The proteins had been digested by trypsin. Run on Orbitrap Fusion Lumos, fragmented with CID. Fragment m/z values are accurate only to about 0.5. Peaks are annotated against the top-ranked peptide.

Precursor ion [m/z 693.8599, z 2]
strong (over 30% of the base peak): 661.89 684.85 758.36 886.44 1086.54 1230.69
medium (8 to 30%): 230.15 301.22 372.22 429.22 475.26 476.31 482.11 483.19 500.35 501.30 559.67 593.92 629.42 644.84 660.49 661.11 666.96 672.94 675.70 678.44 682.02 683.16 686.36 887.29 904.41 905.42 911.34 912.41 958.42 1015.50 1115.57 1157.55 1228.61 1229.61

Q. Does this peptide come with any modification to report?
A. Yes. What should be reported: a TMT 6/10/11-plex tag on the N-terminus.

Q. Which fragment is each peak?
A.
301.22 → b1
372.22 → b2
429.22 → b3
500.35 → b4
501.30 → y5
629.42 → b5
684.85 → prec-H2O 2+
686.36 → b6
758.36 → y8
886.44 → b8
887.29 → b8 13C
958.42 → y10
1015.50 → y11
1086.54 → y12
1115.57 → b11

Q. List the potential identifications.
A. [+229.1629]-AAGAEGAESAAPR (99%)